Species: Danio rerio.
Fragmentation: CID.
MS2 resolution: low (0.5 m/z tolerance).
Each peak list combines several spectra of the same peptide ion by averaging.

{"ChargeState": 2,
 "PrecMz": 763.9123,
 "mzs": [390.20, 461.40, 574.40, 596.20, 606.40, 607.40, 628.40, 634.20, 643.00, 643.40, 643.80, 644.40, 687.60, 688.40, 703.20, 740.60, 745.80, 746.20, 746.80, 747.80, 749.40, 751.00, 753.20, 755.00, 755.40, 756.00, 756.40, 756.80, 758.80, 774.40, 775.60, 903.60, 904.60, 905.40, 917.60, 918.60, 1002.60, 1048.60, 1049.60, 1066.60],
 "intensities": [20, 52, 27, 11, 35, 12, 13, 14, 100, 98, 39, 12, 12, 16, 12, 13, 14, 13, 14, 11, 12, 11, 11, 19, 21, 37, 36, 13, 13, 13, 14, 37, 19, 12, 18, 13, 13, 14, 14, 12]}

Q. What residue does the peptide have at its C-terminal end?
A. R, that is, arginine.

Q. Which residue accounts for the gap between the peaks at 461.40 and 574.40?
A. The spacing of 113.00 matches leucine or isoleucine (L/I), whose residue mass is 113.08.

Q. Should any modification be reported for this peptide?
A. Negative.

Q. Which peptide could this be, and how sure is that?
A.
1. ELPANVESLLAQSR (confidence 0.99)

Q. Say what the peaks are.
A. 390.20 [y3]; 461.40 [y4]; 574.40 [y5]; 606.40 [b6-H2O]; 643.00 [y12++]; 687.60 [y6]; 755.00 [precursor-H2O++]; 774.40 [y7]; 903.60 [y8]; 904.60 [y8 iso1]; 1002.60 [y9]; 1048.60 [b10-H2O]; 1049.60 [b10-NH3]; 1066.60 [b10]

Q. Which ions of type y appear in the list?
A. y3, y4, y5, y6, y7, y8, y9 and y12.